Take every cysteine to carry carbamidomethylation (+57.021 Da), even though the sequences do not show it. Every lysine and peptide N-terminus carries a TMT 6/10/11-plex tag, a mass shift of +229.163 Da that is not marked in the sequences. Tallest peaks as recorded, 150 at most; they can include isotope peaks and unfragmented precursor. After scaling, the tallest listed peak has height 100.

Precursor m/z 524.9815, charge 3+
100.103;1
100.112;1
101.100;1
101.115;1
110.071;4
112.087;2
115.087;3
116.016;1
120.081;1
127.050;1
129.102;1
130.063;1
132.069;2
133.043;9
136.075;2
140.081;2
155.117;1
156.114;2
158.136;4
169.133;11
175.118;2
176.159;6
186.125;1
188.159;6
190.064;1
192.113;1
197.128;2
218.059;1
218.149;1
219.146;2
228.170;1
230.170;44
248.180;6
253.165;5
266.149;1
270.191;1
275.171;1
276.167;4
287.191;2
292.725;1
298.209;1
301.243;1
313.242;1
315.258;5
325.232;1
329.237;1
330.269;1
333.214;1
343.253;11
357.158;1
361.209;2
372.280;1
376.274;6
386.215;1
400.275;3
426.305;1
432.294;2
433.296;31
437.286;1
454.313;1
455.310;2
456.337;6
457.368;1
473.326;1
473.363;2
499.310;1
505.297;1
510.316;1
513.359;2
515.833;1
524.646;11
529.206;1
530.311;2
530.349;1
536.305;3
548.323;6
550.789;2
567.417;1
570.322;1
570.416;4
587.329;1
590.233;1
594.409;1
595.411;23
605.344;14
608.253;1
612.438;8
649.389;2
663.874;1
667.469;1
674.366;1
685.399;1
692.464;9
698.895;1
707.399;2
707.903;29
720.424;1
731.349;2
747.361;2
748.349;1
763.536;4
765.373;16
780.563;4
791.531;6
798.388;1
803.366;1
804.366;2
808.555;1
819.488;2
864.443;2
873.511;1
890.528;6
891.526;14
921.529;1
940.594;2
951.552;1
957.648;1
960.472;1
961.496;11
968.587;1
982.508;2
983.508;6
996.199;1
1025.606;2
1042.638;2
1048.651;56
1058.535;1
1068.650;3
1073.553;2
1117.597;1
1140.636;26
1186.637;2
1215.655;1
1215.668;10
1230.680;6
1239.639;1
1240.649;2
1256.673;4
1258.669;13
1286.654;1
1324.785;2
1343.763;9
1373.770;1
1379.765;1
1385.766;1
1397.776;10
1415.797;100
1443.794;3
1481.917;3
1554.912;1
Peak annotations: 112.087: imm(R-17), 133.043: imm(C(cam)), 230.170: intact tag, 266.149: y(3)-17^2, 298.209: b(3)-17^2, 315.258: a(1), 343.253: b(1), 357.158: int PVC, 376.274: y(1), 433.296: y(2), 456.337: b(2), 529.206: int PVCGD, 530.311: y(3)-18, 548.323: y(3), 550.789: y(8)-17^2, 587.329: y(4)-18, 595.411: b(3)-17, 605.344: y(4), 612.438: b(3), 692.464: b(4)-17, 747.361: y(5)-18, 748.349: y(5)-17, 765.373: y(5), 780.563: a(5), 791.531: b(5)-17, 808.555: b(5), 864.443: y(6), 940.594: a(6), 961.496: y(7), 968.587: b(6), 1025.606: b(7), 1117.597: y(8), 1140.636: b(8), 1230.680: y(9)
Peptide candidates: {"ILRPVCGDGK": 0.99}
Mods: only the fixed ones; Elemental formula: C63[13C]8H123N17[15N]2O18S; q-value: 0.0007; Protein's organism: Nematostella vectensis

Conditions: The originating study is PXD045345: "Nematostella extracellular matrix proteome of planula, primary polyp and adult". Source organism: Nematostella vectensis. Sample conditions: material: decellularized mesoglea (extracellular matrix). Proteins were subjected to digestion with trypsin. Mass spectrometer used: Q Exactive.